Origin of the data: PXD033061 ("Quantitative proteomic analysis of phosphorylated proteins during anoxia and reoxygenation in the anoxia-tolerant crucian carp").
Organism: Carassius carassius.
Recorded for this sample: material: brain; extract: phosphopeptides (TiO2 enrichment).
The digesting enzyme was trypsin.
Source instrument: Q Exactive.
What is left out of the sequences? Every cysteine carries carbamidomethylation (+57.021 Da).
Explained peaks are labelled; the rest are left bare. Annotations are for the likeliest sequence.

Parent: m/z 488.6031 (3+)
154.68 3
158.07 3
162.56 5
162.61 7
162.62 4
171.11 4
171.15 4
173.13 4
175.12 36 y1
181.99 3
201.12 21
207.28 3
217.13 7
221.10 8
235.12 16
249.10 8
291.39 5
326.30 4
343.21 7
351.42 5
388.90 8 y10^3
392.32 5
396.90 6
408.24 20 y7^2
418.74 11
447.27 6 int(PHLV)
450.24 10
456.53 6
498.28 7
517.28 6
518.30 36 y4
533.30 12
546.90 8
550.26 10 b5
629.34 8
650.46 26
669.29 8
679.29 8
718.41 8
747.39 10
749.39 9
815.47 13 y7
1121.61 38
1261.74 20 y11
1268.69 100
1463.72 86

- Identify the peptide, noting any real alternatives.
  SDPHLVPSITNKR (prob. 99%)